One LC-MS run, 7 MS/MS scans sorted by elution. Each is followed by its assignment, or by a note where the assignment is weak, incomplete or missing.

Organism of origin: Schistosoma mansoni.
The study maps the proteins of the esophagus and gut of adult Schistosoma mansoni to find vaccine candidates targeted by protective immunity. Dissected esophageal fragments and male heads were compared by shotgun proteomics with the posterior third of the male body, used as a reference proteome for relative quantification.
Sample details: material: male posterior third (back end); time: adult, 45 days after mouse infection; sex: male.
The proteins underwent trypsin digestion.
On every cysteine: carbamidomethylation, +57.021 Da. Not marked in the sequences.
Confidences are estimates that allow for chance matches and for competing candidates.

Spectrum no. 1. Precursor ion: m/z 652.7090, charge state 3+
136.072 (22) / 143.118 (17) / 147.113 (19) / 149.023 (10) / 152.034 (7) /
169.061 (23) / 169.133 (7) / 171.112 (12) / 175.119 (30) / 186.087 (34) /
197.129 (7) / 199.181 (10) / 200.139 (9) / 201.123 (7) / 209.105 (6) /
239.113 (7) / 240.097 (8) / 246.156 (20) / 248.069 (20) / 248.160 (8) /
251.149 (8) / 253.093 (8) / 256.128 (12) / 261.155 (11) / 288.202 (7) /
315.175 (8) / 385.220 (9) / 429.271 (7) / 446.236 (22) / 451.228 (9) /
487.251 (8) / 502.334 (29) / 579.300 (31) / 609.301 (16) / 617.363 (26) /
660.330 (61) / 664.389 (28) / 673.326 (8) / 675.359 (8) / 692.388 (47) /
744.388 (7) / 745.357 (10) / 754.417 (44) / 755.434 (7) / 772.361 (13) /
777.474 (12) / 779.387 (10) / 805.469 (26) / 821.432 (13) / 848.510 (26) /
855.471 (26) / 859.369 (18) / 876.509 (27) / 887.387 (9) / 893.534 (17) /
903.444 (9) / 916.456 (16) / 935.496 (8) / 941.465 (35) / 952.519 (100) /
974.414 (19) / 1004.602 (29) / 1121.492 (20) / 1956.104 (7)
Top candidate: LRDHGLLAKPTHDTIIR - 99%
Modifications: none
Explained intensity: 45%
Order taken from the database: L1-D3, H4-G5, T14-I15
Fragment assignments: 175.119 = y1, 288.202 = y2, 385.220 = b3, 502.334 = y4, 579.300 = b5, 617.363 = y5, 664.389 = a6, 675.359 = b6-NH3, 692.388 = b6, 754.417 = y6, 777.474 = a7, 805.469 = b7, 848.510 = a8, 855.471 = y7, 876.509 = b8, 935.496 = y8-NH3, 952.519 = y8, 1004.602 = b9, 1956.104 = p

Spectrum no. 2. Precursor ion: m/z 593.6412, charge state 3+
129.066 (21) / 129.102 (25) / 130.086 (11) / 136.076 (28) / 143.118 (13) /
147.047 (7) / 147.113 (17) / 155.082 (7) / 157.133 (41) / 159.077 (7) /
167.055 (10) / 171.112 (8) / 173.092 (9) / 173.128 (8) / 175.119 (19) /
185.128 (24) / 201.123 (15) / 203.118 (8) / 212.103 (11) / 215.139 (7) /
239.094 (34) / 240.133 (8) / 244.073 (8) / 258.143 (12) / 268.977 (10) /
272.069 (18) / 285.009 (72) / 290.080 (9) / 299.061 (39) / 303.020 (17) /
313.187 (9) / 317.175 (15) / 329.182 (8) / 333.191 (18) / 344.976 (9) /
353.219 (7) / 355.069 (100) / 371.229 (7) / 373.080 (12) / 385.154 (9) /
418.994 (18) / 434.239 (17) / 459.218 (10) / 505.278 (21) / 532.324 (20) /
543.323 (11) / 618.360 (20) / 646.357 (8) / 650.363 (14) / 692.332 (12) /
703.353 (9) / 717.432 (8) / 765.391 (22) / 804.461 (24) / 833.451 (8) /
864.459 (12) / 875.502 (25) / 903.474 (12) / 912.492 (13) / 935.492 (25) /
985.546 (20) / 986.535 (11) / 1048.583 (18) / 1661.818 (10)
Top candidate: ECLASAVLAVDFNNKK - 90%
Modifications: only the fixed ones
Explained intensity: 18%
Protein: Vesicle-fusing ATPase (G4VMW9)
Order taken from the database: E1-C2, L3-V7, F12-K15
Fragment assignments: 129.102 = y1-H2O, 130.086 = y1-NH3, 147.113 = y1, 272.069 = b2-H2O, 290.080 = b2, 317.175 = y5-NH3(2+), 385.154 = b3-H2O, 650.363 = y5, 765.391 = y6, 864.459 = y7, 935.492 = y8, 1048.583 = y9
Probable second peptide in the scan: ALQASVLATWK [z=2] - 185.128 = b2, 313.187 = b3, 333.191 = y2, 434.239 = y3, 505.278 = y4, 618.360 = y5, 717.432 = y6, 804.461 = y7, 875.502 = y8

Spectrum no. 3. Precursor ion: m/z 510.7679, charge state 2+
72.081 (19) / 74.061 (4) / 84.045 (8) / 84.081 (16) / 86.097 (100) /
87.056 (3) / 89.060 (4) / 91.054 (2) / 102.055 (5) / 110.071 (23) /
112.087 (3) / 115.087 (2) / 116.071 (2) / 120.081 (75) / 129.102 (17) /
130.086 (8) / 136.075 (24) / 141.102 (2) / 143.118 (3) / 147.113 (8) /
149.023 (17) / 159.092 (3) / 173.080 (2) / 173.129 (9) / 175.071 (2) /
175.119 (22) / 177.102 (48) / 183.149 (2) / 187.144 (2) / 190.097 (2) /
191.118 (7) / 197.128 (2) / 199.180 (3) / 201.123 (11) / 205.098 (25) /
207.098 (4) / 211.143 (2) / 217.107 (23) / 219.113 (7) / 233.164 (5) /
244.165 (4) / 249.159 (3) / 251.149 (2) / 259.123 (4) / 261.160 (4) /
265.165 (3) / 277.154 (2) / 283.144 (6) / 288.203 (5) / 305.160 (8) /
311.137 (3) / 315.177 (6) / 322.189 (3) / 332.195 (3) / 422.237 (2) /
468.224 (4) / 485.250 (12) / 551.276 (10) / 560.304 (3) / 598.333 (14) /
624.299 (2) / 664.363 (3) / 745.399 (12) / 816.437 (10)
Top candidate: GFAFIYFR - 99%
Modifications: none
Explained intensity: 61%
Protein: Transformer-2-related (G4VMJ2)
Order taken from the database: G1-F2
Fragment assignments: 86.097 = imm L/I, 112.087 = imm R-NH3, 120.081 = imm F, 136.075 = imm Y, 175.119 = y1, 177.102 = a2, 191.118 = int FA-CO, 205.098 = b2, 219.113 = int FA, 233.164 = int FI-CO, 249.159 = int IY-CO, 261.160 = int FI, 277.154 = int IY, 283.144 = int YF-CO, 305.160 = y2-NH3, 311.137 = int YF, 322.189 = y2, 332.195 = int AFI, 468.224 = y3-NH3, 485.250 = y3, 598.333 = y4, 745.399 = y5, 816.437 = y6

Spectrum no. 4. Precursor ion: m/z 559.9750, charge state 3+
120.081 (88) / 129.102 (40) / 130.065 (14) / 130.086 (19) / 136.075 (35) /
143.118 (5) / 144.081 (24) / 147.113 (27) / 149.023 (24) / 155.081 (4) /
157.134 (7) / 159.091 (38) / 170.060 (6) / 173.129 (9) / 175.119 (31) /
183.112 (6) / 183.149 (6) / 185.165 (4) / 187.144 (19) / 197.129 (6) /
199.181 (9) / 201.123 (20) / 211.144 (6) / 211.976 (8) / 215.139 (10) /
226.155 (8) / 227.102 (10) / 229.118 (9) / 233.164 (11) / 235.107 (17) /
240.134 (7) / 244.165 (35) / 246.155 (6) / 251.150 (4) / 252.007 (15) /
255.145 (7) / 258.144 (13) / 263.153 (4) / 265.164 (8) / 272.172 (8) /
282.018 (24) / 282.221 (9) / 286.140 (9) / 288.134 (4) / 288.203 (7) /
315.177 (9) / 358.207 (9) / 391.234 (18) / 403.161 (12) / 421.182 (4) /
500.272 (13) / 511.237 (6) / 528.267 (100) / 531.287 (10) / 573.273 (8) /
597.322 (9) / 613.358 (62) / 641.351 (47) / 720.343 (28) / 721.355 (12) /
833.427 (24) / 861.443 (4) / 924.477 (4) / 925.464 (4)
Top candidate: RAWNLLDGTFIFPK - 90%
Modifications: none
Explained intensity: 48%
Protein: 26S proteasome non-ATPase regulatory subunit 8 (G4M1T7)
Order taken from the database: R1-N4, D7-I11
Fragment assignments: 120.081 = imm F, 129.102 = y1-H2O, 130.086 = y1-NH3, 147.113 = y1, 159.091 = imm W, 226.155 = y2-H2O, 244.165 = y2, 286.140 = int LDG, 391.234 = y3, 500.272 = a4, 511.237 = b4-NH3, 528.267 = b4, 613.358 = a5, 641.351 = b5, 924.477 = y8

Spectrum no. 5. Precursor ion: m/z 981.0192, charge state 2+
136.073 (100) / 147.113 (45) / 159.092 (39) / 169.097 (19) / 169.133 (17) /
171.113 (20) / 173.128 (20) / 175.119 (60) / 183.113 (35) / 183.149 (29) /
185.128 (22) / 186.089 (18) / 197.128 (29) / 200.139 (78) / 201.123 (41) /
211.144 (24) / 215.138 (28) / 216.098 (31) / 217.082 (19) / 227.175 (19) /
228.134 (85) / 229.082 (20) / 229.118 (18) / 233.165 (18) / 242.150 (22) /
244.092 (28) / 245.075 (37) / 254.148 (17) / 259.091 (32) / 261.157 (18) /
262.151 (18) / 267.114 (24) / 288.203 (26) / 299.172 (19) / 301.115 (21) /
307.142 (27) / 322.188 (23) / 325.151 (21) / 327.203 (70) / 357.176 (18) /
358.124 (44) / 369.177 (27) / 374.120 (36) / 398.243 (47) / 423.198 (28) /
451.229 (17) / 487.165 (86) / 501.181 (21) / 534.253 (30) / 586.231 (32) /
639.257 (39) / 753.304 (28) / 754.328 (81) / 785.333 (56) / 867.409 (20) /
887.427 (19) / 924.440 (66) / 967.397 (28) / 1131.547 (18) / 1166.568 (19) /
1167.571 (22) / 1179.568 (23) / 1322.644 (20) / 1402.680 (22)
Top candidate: NIVAVAAGVIEGLGYGDNTK - 99%
Modifications: none
Explained intensity: 31%
Order taken from the database: N1-I2, V5-A7, G8-V9, I10-E11, G14-Y15, G16-T19
Fragment assignments: 147.113 = y1, 200.139 = a2, 228.134 = b2, 242.150 = int AVA, 299.172 = int VAAG, 327.203 = b3, 357.176 = int EGLG, 398.243 = b4, 534.253 = y5, 754.328 = y7, 867.409 = y8, 924.440 = y9, 1166.568 = y11, 1167.571 = y11 isotope, 1322.644 = y13

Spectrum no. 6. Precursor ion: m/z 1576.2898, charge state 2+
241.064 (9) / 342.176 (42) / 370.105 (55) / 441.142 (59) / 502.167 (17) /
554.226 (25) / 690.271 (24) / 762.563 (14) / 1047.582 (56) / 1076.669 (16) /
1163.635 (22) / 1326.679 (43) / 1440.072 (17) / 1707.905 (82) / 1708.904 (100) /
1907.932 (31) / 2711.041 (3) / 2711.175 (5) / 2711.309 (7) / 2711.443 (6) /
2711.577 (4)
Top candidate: QVNVPGAGYEDLSNPVSVYDVNNFLTALR - 60%
Fragment assignments: 342.176 = b3, 1047.582 = y9, 1707.905 = y15, 1708.904 = y15 isotope, 2711.309 = y25

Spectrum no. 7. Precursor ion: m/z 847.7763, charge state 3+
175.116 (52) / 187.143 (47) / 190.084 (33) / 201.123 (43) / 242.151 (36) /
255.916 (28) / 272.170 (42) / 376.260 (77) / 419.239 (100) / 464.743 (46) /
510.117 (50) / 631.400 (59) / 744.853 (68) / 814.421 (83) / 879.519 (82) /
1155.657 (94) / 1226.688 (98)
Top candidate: ELQGTDAVISDSVAYITFVLFPR - 90%
Modifications: none
Explained intensity: 58%
Protein: Arp2/3 complex 34 kDa subunit (G4VMP1)
Order taken from the database: E1-V13, Y15-I16, T17-F18, V19-L20
Fragment assignments: 175.116 = y1, 201.123 = int IS, 242.151 = int LQ, 272.170 = y2, 419.239 = y3, 631.400 = y5, 879.519 = y7, 1155.657 = y9, 1226.688 = y10